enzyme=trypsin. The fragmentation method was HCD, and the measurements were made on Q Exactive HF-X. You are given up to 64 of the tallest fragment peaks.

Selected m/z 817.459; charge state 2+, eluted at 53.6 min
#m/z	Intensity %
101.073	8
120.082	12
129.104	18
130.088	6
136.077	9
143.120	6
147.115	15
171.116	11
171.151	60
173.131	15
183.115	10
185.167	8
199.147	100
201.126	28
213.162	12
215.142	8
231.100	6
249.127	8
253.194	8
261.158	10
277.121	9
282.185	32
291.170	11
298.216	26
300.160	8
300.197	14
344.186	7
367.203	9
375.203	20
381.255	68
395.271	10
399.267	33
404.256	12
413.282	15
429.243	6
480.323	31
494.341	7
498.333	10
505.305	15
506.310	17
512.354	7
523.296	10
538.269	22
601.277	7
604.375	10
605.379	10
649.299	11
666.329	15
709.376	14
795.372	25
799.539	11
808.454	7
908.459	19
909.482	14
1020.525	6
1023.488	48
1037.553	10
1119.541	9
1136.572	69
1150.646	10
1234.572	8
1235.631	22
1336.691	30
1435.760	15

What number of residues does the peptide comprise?
It contains 14 residues.

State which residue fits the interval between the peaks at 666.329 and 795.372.
With a residue mass of 129.043, glutamate (E) matches the gap of 129.043.

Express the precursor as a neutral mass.
Multiplying (m/z − 1.00728) by 2 gives a neutral mass of 1632.903 Da.

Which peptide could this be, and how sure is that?
VVVTVLDIEQYNNK
Estimated probability: 99%

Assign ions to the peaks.
m/z 101.073: Q immonium
m/z 129.104: y1-H2O
m/z 130.088: y1-NH3
m/z 136.077: Y immonium
m/z 147.115: y1
m/z 171.151: a2
m/z 173.131: VT-CO internal
m/z 183.115: VT-H2O internal
m/z 185.167: VL-CO internal
m/z 199.147: b2
m/z 201.126: VT internal
m/z 213.162: VL internal
m/z 261.158: y2
m/z 282.185: VVT-H2O internal
m/z 298.216: b3
m/z 300.197: VVT internal
m/z 375.203: y3
m/z 381.255: b4-H2O
m/z 399.267: b4
m/z 413.282: VTVL internal
m/z 480.323: b5-H2O
m/z 498.333: b5
m/z 538.269: y4
m/z 649.299: y5-NH3
m/z 666.329: y5
m/z 709.376: y12-H2O++
m/z 795.372: y6
m/z 808.454: parent-H2O++
m/z 908.459: y7
m/z 1023.488: y8
m/z 1119.541: y9-NH3
m/z 1136.572: y9
m/z 1235.631: y10
m/z 1336.691: y11
m/z 1435.760: y12
Probable co-eluting peptide: DKIEEATNGNQVIQTVWGVGYK, charge 3, m/z 817.09; its peaks: y3 367.203, y5 523.296, y9 1037.553, y10 1150.646